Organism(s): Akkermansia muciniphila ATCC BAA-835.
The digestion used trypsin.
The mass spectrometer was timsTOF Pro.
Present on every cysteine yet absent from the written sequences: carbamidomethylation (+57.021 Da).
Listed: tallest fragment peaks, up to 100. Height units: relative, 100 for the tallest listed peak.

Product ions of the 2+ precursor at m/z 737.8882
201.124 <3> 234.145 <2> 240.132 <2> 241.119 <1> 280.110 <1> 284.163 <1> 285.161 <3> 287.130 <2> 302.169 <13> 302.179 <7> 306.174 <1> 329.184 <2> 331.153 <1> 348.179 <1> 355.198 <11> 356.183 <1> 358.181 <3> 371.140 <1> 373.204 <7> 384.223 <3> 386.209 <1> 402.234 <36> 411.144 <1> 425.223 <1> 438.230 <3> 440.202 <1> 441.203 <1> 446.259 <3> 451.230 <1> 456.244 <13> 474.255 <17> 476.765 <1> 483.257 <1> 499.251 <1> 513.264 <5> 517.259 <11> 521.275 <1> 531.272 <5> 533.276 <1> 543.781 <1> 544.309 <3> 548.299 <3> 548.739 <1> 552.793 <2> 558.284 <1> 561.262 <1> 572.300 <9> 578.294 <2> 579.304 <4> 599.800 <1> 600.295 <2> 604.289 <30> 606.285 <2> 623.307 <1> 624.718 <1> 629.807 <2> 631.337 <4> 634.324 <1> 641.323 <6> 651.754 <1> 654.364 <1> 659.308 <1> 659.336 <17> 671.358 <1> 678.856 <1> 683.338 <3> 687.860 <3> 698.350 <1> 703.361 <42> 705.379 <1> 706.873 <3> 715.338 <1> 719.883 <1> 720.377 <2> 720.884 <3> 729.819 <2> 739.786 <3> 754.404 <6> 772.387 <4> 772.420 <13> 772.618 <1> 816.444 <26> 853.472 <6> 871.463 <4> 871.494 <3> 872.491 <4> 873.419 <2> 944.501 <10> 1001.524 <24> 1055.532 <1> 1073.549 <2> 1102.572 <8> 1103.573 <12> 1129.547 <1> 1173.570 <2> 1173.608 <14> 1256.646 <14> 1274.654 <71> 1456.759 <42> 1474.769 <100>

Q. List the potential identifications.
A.
* TVTATGQIVSDPASK [99%]

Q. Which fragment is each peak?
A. b2 (201.124), y2 (234.145), b3-H2O (284.163), b3 (302.169), b4-H2O (355.198), b4 (373.204), y4-H2O (384.223), y4 (402.234), a5 (446.259), b5-H2O (456.244), b5 (474.255), y5-H2O (499.251), b6-H2O (513.264), y5 (517.259), b6 (531.272), y12-H2O²⁺ (578.294), y6 (604.289), a7 (631.337), b7-H2O (641.323), b7 (659.336), y14-NH3²⁺ (678.856), y7 (703.361), b8-H2O (754.404), b8 (772.420), y8 (816.444), b9-H2O (853.472), b9 (871.494), y9 (944.501), y10 (1001.524), b11-H2O (1055.532), b11 (1073.549), y11 (1102.572), y12 (1173.608), y13-H2O (1256.646), y13 (1274.654), precursor (1474.769)

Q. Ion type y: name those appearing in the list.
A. y2, y4, y5, y6, y7, y8, y9, y10, y11, y12 and y13.

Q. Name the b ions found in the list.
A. b2, b3, b4, b5, b6, b7, b8, b9 and b11.

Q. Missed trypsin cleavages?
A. Missed sites: 0.

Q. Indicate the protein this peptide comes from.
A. Outer membrane autotransporter barrel domain protein (Amuc_0687, B2UPY9), residues 216 to 230.